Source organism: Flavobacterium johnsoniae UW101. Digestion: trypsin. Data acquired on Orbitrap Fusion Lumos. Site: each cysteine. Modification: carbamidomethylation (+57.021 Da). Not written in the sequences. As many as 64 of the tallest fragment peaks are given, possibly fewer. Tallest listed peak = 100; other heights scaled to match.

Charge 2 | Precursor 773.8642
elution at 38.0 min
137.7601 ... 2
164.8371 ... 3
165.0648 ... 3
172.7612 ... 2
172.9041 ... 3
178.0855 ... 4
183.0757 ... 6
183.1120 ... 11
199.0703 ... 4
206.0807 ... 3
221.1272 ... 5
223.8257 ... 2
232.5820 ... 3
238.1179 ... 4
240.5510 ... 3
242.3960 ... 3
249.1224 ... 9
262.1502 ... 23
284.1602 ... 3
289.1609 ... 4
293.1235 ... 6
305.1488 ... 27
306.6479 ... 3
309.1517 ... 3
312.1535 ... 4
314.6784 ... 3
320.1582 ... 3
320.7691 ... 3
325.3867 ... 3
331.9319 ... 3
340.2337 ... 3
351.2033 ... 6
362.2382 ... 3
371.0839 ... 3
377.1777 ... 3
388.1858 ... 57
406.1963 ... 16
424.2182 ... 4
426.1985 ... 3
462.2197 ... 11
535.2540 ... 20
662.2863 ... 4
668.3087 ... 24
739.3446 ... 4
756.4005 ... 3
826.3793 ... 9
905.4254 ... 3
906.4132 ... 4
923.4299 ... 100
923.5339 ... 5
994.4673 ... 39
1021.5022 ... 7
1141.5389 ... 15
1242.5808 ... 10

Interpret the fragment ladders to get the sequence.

At charge 2+, a precursor m/z of 773.8642 gives a neutral mass of 1545.714 Da.

y-ion series, C-terminus onward, starting at 19.018 (water plus a proton):
y2 262.1502: +243.1324 = a gap that could be D + K, or R + S
y3 377.1777: +115.0275 = D
y ion 668.3087: +291.1310 = a gap that could be Q + Y
y ion 739.3446: +71.0359 = A
y ion 826.3793: +87.0347 = S
y ion 923.4299: +97.0506 = P
y ion 994.4673: +71.0374 = A
y ion 1141.5389: +147.0716 = F
y ion 1242.5808: +101.0419 = T
Delta mass, final y ion to intact peptide (MH+): 304.14 = a gap that this step does not resolve

b ladder (N-terminus first), start = proton (1.007):
b1 206.0807: +205.0734 = Y with the terminal +42.01
b2 305.1488: +99.0681 = V
b3 406.1963: +101.0475 = T

Sequence with mass gaps: (ac)-YVTFAPSA<291.1310>D<243.1324>.

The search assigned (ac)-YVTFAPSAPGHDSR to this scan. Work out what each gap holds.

PGH weighs 291.133, for the gap of 291.1310.
SR weighs 243.133, for the gap of 243.1324.
Its calculated mass is 1545.721 Da, and the precursor gives 1545.714.

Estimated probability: 90%
Annotation: 178.09 (a1), 206.08 (b1), 221.13 (internal TF-CO), 249.12 (internal TF), 262.15 (y2), 305.15 (b2), 320.16 (internal TFA), 377.18 (y3), 388.19 (b3-H2O), 406.20 (b3), 462.22 (y9^2), 535.25 (b4-H2O), 668.31 (y6), 739.34 (y7), 826.38 (y8), 905.43 (y9-H2O), 923.43 (y9), 994.47 (y10), 1141.54 (y11), 1242.58 (y12)